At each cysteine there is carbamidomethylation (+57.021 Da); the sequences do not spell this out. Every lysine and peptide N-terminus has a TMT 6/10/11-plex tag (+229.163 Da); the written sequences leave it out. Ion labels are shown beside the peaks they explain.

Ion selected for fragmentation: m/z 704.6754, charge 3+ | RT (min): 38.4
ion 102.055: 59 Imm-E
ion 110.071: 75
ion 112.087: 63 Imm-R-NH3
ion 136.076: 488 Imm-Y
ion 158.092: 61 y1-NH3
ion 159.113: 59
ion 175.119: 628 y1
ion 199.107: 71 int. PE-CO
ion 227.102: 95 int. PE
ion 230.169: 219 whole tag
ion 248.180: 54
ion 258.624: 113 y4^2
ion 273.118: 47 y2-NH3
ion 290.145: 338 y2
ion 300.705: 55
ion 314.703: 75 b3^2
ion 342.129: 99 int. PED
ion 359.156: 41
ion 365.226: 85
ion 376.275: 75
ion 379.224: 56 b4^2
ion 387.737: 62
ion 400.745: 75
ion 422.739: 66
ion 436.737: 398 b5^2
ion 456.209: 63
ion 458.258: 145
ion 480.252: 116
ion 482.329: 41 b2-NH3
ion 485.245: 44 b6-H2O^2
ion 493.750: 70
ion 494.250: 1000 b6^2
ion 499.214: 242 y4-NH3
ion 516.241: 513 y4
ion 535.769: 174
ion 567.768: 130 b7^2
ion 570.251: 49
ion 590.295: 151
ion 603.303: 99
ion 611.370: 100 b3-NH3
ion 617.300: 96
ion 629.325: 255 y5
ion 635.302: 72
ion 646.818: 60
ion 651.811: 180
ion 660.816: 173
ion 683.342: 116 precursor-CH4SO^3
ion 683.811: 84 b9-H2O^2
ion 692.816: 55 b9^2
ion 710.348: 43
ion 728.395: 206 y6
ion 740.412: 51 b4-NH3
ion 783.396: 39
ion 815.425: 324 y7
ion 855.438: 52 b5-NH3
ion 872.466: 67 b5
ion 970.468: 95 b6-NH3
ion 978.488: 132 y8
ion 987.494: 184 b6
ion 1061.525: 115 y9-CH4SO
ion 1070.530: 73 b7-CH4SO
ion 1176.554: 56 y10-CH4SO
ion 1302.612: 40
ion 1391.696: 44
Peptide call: RLEEDDM[+15.9949]YSVLPEDR
Probability: 99%
PTMs: oxidation on M7
Molecular formula: C86[13C]4H143N22[15N]O33S
Calculated monoisotopic mass: 2111.0044 Da
Cleavages seen: 11 of 14
Observed mass: 2111.004 Da
Residues the ladder does not order: R1-E3, P12-E13

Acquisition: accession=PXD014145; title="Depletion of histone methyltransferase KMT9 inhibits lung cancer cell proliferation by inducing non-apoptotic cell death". The sample was sourced from Homo sapiens. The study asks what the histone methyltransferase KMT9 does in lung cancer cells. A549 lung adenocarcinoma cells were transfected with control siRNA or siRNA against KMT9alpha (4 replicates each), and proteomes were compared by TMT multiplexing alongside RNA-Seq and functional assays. Recorded for this sample: strain: A549; material: cells; time: 3 days after transfection; medium: DMEM with 10% fetal calf serum; mixed conditions: siControl and siKMT9alpha knock-down, 4 replicates each. Digestion was done with trypsin. Mass spectrometer Q Exactive, fragmentation HCD.